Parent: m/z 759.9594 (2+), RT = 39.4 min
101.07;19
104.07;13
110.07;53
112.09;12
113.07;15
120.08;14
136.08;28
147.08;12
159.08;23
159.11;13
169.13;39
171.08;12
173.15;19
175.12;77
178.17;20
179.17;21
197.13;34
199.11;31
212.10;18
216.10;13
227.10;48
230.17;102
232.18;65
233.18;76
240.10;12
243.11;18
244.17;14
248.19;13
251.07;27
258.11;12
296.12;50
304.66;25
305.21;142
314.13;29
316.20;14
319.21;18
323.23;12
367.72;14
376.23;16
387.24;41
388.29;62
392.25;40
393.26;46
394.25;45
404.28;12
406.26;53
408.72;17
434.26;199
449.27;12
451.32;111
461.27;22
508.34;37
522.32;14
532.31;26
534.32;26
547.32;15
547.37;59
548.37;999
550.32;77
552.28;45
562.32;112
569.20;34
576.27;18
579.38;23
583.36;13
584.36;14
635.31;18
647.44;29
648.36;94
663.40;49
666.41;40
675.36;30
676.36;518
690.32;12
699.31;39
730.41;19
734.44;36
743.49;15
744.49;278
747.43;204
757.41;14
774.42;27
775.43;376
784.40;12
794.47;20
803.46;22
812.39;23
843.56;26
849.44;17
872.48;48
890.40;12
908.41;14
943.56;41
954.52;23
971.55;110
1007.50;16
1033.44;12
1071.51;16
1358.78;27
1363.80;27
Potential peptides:
* [+304.2071]-EQNVPVPK[+304.2071]: 99%
Monoisotopic mass: 1517.9063 Da | Share of listed intensity explained: 62% | Precursor neutral mass: 1517.904 Da
Assignments: {"y2": 548.37, "b3": 676.36, "b4": 775.43, "y4": 744.49, "a4": 747.43, "b1": 434.26, "tag ion": 305.21, "b2": 562.32, "y1": 451.32, "b6": 971.55, "a3": 648.36, "a1": 406.26, "b5": 872.48, "a6": 943.56, "int VP-CO": 169.13, "int VP": 197.13, "y3": 647.44, "y5": 843.56, "a2": 534.32, "b6-NH3": 954.52, "Q immonium": 101.07, "int QN": 243.11, "b4-H2O": 757.41}

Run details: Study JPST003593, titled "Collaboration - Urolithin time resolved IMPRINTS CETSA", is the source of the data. This one is from Homo sapiens. Recorded for this sample: strain: HEK293; material: cells; fraction: 8. Protein digestion was performed with trypsin. Mass spectrometer Q Exactive, fragmentation HCD.